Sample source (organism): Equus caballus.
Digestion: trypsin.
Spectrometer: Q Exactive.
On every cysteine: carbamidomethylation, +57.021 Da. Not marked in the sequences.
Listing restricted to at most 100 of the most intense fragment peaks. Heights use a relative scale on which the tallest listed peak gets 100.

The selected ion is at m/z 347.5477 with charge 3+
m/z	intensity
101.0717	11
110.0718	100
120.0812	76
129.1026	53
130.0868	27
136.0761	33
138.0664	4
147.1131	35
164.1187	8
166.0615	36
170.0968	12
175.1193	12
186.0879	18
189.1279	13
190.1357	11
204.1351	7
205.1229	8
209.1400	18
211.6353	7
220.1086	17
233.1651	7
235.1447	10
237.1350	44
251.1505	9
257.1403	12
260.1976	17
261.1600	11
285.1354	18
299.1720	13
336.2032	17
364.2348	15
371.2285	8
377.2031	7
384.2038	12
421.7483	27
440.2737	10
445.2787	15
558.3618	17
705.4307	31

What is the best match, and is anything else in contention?
VVHFLGQLK (99%)

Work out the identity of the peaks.
Q immonium (101.0717); H immonium (110.0718); F immonium (120.0812); y1-H2O (129.1026); y1-NH3 (130.0868); y1 (147.1131); int. GQ (186.0879); int. VH-CO (209.1400); int. FL-CO (233.1651); int. VH (237.1350); int. HF-CO (257.1403); y2 (260.1976); int. FL (261.1600); int. HF (285.1354); int. LGQ (299.1720); b3 (336.2032); y3-NH3 (371.2285); int. VHF (384.2038); y7(2+) (421.7483); y4 (445.2787); y5 (558.3618); y6 (705.4307)

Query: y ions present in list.
y1, y2, y4, y5, y6 and y7.

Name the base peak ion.
Peak at m/z 110.0718, assigned H immonium: the immonium ion of histidine.

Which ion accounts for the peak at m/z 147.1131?
For m/z 147.1131, the assignment is y1: the last residue (K), charge 1+.